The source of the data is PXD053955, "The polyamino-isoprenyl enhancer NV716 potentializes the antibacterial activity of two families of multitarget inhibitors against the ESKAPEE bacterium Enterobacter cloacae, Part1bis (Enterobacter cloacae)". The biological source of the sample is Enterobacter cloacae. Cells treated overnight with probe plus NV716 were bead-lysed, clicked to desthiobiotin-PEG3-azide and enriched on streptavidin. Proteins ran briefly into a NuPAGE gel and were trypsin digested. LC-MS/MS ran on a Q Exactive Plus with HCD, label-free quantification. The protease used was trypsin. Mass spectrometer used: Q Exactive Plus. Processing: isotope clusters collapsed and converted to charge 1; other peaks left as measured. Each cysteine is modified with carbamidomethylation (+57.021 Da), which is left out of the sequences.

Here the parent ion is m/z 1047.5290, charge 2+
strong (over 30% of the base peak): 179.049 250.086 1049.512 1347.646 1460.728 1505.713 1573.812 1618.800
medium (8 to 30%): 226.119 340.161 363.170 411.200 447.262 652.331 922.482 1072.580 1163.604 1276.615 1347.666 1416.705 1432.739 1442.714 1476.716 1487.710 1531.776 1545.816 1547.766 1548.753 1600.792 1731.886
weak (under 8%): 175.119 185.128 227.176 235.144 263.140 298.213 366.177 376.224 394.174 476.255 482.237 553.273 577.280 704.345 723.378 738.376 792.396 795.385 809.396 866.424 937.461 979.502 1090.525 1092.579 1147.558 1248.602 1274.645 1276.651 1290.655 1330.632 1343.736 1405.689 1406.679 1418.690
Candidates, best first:
1. SAPGANAAAVAEHTWALILAC - 0.90
Calculated mass: 2093.0364 Da | Error: +3.4 ppm | Matched intensity: 33% | Cleavages seen: 7 of 20 | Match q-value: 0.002 | Measured neutral mass: 2093.043 Da | Order taken from the database: S1-H13, W15-A16
Ions assigned:
179.049 y1
250.086 y2
363.170 y3
476.255 y4
1147.558 b13
1248.602 b14
1505.713 b16
1618.800 b17
1731.886 b18
366.177 b5-H2O
792.396 b10-H2O
1487.710 b16-H2O
1600.792 b17-H2O
226.119 internal-APG
298.213 internal-ALI
340.161 internal-PGAN
411.200 internal-PGANA
482.237 internal-PGANAA